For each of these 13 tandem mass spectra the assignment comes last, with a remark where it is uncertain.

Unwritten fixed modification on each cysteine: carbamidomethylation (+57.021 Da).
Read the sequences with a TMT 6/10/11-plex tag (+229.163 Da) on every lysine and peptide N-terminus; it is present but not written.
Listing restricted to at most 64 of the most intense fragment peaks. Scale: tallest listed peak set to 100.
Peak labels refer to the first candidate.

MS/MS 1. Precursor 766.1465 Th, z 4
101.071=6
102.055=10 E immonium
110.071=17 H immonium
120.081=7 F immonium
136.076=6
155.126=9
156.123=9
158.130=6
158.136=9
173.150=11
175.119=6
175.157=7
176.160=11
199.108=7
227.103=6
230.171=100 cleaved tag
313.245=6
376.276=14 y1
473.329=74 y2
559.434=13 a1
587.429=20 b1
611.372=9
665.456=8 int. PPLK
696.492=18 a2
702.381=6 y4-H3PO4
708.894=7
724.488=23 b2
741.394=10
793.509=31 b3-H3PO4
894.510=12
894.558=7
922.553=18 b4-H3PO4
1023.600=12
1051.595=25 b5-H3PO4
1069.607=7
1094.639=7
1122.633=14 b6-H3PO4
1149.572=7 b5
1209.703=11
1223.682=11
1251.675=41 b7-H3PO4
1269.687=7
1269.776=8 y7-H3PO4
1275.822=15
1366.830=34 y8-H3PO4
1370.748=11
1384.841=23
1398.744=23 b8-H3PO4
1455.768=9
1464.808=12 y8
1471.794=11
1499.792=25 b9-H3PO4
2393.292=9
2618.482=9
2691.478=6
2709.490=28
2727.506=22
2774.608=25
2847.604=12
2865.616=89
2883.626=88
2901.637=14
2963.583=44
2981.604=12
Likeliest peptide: KHS[+79.9663]EEAEFTPPLKCS[+79.9663]PK
How sure: highly likely
Precursor mass error: +0.0 ppm | Observed mass: 3060.557 Da

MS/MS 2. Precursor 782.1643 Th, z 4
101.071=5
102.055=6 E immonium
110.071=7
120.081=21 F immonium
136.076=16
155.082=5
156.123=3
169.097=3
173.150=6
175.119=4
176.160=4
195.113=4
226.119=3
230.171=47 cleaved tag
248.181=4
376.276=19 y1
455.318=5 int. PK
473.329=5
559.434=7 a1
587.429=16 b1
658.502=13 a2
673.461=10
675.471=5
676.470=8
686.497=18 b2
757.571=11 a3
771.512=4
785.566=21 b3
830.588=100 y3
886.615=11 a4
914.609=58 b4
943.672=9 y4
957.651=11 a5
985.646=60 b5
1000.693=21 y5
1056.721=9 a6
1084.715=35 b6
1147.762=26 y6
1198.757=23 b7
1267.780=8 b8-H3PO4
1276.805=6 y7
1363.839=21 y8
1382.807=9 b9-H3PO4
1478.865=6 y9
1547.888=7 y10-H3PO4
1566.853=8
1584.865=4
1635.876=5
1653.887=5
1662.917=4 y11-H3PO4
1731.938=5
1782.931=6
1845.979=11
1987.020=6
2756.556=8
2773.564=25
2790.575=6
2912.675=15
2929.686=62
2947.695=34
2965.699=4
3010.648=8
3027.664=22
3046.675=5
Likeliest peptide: KVVEAVNS[+79.9663]DS[+79.9663]DSEFGIPKK
How sure: almost certain
Precursor mass error: +0.4 ppm | Observed mass: 3124.628 Da

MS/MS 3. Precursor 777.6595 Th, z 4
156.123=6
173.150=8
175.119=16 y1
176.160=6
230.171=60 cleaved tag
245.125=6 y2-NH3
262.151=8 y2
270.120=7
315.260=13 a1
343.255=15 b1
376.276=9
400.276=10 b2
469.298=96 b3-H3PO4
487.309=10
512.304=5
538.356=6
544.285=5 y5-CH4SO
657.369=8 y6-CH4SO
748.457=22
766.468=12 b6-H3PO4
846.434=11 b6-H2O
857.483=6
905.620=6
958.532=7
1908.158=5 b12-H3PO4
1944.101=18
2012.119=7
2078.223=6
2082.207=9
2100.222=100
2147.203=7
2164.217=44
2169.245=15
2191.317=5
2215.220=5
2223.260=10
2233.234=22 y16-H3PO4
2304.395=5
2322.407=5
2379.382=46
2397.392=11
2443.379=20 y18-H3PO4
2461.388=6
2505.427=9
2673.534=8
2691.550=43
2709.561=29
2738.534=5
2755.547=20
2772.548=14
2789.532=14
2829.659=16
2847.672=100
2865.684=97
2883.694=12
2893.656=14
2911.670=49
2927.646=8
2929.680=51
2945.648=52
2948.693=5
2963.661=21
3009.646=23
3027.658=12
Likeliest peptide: IGS[+79.9663]PLSPKKNSETS[+79.9663]ILQAM[+15.9949]SR
How sure: less likely
Alternative assignments: IGS[+79.9663]PLS[+79.9663]PKKNSETSILQAM[+15.9949]SR - less likely; IGS[+79.9663]PLSPKKNSET[+79.9663]SILQAM[+15.9949]SR - less likely; IGS[+79.9663]PLSPKKNS[+79.9663]ETSILQAM[+15.9949]SR - less likely
Observed mass: 3106.609 Da

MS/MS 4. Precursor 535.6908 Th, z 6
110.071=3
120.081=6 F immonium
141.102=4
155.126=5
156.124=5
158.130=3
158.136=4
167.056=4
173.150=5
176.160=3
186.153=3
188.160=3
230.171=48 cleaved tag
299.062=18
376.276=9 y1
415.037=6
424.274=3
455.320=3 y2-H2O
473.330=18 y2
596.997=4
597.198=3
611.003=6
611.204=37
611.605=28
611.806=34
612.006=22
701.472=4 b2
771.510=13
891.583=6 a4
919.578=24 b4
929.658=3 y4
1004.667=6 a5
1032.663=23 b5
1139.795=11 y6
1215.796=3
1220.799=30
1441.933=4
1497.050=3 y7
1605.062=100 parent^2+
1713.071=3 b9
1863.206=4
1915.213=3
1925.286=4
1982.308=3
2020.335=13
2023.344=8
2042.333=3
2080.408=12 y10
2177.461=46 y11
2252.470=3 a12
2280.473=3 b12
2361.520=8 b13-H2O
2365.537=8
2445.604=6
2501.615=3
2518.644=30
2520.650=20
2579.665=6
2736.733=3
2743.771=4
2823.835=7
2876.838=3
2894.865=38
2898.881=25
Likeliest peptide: NKAFIPPKEKPIVKPK
How sure: almost certain
Precursor mass error: -0.1 ppm | Observed mass: 3208.101 Da

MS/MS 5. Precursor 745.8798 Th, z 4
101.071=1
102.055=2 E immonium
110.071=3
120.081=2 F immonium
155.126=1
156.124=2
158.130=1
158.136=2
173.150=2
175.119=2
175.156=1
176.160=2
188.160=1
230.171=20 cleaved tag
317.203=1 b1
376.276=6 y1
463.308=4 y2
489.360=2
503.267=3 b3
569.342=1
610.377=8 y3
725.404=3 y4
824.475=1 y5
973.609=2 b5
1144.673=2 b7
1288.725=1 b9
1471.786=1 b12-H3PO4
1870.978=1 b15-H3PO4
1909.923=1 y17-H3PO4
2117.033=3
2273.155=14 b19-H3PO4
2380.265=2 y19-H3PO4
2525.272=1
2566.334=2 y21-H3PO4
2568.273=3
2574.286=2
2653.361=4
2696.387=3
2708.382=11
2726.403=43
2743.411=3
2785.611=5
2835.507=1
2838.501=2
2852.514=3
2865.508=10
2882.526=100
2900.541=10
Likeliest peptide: SGEIKGNGSGGS[+79.9663]RENSTVDFSK
How sure: more likely than not
Alternative assignments: SGEIKGNGSGGSRENS[+79.9663]TVDFSK - less likely; SGEIKGNGS[+79.9663]GGSRENSTVDFSK - less likely; SGEIKGNGSGGSRENST[+79.9663]VDFSK - less likely
Observed mass: 2979.490 Da

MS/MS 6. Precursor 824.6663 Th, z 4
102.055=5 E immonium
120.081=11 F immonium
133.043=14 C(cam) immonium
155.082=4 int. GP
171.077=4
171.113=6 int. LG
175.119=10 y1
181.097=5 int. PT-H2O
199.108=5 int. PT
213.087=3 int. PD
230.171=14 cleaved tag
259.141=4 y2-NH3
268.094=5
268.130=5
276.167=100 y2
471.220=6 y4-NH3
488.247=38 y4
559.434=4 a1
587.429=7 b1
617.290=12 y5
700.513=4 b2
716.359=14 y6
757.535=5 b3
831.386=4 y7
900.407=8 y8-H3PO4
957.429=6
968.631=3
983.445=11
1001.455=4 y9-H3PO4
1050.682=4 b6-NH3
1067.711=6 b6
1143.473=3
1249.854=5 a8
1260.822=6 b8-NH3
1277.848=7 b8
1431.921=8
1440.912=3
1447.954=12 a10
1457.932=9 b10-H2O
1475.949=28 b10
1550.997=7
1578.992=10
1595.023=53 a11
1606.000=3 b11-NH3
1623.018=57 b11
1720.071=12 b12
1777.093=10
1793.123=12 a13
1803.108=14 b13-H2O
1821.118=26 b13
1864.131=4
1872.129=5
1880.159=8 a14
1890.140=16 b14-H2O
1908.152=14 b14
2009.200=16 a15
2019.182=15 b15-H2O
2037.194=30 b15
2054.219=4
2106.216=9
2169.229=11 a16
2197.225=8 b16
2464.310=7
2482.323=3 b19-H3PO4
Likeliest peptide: KLGPGRPLPTFPTSECTS[+79.9663]DVEPDTR
How sure: highly likely
Alternative assignments: KLGPGRPLPTFPTSECT[+79.9663]SDVEPDTR - less likely
Precursor mass error: -0.0 ppm | Observed mass: 3294.636 Da

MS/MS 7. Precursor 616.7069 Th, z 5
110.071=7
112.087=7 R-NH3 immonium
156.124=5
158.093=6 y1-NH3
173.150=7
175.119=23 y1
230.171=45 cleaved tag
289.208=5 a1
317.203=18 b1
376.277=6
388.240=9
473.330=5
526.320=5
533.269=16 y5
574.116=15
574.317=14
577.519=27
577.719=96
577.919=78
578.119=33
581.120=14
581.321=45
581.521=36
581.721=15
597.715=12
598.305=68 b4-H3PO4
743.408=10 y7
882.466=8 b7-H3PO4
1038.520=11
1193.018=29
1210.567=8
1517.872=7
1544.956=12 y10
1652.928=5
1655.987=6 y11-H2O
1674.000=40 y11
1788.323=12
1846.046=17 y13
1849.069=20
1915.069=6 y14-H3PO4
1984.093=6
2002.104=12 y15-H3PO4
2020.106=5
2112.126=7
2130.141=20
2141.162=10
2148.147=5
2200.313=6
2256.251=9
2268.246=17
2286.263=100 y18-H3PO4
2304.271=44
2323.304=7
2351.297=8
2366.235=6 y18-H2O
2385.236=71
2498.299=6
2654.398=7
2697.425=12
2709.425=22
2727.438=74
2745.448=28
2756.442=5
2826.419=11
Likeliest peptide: SPS[+79.9663]DAGRSS[+79.9663]GDESKKPLPSSSR
How sure: more likely than not
Alternative assignments: SPS[+79.9663]DAGRS[+79.9663]SGDESKKPLPSSSR - less likely; S[+79.9663]PSDAGRSS[+79.9663]GDESKKPLPSSSR - less likely
Observed mass: 3078.498 Da

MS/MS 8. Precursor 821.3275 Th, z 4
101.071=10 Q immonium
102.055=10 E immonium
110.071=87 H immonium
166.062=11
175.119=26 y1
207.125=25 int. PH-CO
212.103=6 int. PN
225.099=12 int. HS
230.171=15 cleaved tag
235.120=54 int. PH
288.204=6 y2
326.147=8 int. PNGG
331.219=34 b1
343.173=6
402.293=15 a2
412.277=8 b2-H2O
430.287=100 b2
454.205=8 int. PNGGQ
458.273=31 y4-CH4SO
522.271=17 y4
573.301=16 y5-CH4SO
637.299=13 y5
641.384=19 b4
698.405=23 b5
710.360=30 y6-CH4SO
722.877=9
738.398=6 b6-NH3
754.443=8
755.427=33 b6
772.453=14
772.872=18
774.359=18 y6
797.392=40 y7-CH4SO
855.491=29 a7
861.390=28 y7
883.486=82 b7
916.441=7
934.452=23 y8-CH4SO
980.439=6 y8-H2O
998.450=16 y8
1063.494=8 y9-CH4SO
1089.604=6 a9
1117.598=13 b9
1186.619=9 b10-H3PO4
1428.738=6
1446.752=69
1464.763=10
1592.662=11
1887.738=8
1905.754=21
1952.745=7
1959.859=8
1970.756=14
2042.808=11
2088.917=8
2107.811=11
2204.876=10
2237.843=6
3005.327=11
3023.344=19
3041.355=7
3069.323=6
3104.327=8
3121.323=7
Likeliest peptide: TVPNGGQPHS[+79.9663]EDDS[+79.9663]SEEEHSHDSM[+15.9949]IR
How sure: less likely
Alternative assignments: TVPNGGQPHSEDDS[+79.9663]S[+79.9663]EEEHSHDSM[+15.9949]IR - less likely; TVPNGGQPHS[+79.9663]EDDSS[+79.9663]EEEHSHDSM[+15.9949]IR - less likely
Observed mass: 3281.281 Da

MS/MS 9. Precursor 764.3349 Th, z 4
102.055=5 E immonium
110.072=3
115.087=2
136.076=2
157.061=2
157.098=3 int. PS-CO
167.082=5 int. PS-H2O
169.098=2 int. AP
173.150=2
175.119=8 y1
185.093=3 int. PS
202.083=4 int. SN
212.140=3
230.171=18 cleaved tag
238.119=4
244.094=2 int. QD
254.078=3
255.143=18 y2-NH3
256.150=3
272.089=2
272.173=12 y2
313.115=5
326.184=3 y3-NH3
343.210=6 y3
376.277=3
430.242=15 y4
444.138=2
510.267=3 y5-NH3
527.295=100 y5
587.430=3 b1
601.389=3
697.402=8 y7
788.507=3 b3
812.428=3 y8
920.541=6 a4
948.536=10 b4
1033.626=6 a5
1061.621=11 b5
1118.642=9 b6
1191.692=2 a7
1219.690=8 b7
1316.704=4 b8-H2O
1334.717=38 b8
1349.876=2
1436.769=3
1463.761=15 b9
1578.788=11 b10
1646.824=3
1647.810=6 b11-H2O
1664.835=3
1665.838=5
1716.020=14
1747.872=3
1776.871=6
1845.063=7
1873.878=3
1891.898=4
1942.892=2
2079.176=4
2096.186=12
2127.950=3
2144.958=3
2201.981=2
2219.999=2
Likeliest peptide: KSNCLGTDEDSQDS[+79.9663]S[+79.9663]DGIPSAPR
How sure: about even
Alternative assignments: KSNCLGTDEDS[+79.9663]QDS[+79.9663]SDGIPSAPR - less likely; KSNCLGTDEDS[+79.9663]QDSS[+79.9663]DGIPSAPR - less likely
Observed mass: 3053.310 Da

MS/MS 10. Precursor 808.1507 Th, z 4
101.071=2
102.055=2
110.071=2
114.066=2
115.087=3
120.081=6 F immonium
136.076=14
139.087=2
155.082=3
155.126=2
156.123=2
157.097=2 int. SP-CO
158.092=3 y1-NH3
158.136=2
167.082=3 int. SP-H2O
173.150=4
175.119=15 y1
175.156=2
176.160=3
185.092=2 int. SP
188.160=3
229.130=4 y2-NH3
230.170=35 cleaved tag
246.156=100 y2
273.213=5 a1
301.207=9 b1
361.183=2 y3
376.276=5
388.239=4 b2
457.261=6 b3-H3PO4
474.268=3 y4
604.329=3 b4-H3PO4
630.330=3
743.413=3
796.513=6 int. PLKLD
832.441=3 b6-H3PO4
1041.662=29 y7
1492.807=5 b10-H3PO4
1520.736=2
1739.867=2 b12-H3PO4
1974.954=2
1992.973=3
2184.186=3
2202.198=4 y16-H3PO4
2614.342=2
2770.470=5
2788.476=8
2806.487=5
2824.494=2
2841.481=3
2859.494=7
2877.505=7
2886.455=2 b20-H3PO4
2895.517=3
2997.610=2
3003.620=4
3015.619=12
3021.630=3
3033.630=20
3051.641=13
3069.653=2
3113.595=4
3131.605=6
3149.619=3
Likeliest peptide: ASS[+79.9663]FLDTSKDCSPSS[+79.9663]PLKLDAR
How sure: more likely than not
Alternative assignments: ASS[+79.9663]FLDTSKDCSPS[+79.9663]SPLKLDAR - less likely; ASS[+79.9663]FLDTSKDCS[+79.9663]PSSPLKLDAR - less likely
Observed mass: 3228.574 Da

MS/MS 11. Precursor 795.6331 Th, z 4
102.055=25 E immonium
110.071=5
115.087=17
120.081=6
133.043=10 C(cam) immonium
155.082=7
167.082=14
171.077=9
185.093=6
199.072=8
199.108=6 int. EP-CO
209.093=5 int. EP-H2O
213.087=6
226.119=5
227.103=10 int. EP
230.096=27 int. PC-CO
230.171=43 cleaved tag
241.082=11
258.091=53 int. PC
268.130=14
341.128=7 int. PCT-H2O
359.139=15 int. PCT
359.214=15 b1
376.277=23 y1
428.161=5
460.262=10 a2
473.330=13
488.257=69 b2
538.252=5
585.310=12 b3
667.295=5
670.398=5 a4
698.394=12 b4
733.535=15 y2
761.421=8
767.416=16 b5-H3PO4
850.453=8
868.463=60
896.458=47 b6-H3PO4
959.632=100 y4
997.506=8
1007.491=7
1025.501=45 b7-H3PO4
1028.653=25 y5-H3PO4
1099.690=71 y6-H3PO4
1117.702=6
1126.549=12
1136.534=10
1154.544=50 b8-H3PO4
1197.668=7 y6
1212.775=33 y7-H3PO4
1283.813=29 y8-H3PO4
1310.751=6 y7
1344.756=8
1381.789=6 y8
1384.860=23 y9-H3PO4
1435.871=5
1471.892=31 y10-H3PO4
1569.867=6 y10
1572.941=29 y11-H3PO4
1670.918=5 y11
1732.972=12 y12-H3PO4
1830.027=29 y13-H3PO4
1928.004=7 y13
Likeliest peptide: EEPLS[+79.9663]EEEPCTSTAIAS[+79.9663]PEKK
How sure: almost certain
Precursor mass error: +1.0 ppm | Observed mass: 3178.503 Da

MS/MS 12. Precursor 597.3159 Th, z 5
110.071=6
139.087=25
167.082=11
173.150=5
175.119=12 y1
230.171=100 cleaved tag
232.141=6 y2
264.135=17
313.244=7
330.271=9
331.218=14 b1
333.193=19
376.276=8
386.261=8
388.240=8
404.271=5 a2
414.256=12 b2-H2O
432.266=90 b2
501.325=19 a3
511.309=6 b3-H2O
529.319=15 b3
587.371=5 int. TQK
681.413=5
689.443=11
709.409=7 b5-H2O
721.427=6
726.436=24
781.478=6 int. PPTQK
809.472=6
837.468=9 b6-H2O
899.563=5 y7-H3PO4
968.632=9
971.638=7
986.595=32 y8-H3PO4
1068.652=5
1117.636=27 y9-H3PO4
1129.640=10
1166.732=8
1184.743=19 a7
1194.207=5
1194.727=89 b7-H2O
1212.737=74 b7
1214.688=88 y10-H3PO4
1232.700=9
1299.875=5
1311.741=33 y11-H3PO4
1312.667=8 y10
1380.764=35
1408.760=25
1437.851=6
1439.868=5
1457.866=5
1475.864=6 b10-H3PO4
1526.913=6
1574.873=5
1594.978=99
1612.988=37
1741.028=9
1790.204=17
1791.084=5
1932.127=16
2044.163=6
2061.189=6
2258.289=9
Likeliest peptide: TTPPTQKPPS[+79.9663]PPMSGKGT[+79.9663]LGR
How sure: more likely than not
Alternative assignments: TTPPTQKPPS[+79.9663]PPMS[+79.9663]GKGTLGR - less likely
Observed mass: 2981.543 Da

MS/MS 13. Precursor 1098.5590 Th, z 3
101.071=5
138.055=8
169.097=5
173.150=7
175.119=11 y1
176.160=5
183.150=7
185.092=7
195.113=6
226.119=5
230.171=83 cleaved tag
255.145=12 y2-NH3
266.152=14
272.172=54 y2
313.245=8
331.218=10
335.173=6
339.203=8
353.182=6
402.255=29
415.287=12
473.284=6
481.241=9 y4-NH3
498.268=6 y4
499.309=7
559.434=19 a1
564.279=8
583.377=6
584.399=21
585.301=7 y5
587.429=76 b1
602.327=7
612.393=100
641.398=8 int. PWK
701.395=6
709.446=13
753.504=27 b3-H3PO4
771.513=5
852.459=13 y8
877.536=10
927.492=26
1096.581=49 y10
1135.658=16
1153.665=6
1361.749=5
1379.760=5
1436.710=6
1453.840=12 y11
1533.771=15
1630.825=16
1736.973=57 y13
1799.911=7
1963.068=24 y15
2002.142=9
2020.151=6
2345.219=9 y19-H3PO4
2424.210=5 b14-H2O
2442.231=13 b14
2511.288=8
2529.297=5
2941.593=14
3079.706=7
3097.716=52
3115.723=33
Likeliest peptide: KPS[+79.9663]PSES[+79.9663]PEPWKPFPAVSPEPR
How sure: about even
Alternative assignments: KPS[+79.9663]PS[+79.9663]ESPEPWKPFPAVSPEPR - less likely; KPSPS[+79.9663]ES[+79.9663]PEPWKPFPAVSPEPR - less likely
Observed mass: 3292.655 Da

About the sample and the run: The sample was prepared from Homo sapiens. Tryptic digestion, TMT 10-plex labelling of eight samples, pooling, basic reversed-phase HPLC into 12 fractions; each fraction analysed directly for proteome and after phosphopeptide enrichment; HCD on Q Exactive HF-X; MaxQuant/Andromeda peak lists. Peptides were generated by digestion with trypsin. Instrument | Q Exactive HF-X. Charge deconvolution was applied to those fragments whose charge was readable.